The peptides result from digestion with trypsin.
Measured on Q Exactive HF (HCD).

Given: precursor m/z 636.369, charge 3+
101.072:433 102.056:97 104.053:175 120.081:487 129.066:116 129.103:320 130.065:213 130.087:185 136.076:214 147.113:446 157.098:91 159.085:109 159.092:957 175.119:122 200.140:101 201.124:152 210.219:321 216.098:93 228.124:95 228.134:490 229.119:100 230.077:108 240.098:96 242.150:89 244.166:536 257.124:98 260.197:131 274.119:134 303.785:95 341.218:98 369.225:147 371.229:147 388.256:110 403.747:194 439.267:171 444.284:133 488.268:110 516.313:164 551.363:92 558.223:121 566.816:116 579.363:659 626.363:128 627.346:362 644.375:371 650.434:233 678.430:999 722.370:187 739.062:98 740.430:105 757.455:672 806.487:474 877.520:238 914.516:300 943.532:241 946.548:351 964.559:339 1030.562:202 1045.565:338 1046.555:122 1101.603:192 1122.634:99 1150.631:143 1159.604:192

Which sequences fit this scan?
[+42.0106]-AVRPLVQASWLQQQLK [99%]

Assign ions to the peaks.
147.11 = y(1) +K; 260.20 = y(2) +L; 388.26 = y(3) +Q; 516.31 = y(4) +Q; 644.38 = y(5) +Q; 757.46 = y(6) +L; 943.53 = y(7) +W; 1030.56 = y(8) +S; 1101.60 = y(9) +A; 369.23 = b(3) +[+42.0106]-AVR; 579.36 = b(5) +PL; 678.43 = b(6) +V; 806.49 = b(7) +Q; 403.75 = b(7)^2; 877.52 = b(8) +A; 439.27 = b(8)^2; 964.56 = b(9) +S; 1150.63 = b(10) +W; 129.10 = y(1)-18; 130.09 = y(1)-17; 371.23 = y(3)-17; 627.35 = y(5)-17; 740.43 = y(6)-17; 946.55 = b(9)-18; 566.82 = b(10)-18^2; 551.36 = a(5); 650.43 = a(6); 200.14 = internal-VQ-28; 228.13 = internal-VQ; 242.15 = internal-LQ; 257.12 = internal-QQ; 274.12 = internal-SW; 341.22 = internal-LVQ; 101.07 = immonium Q; 159.09 = immonium W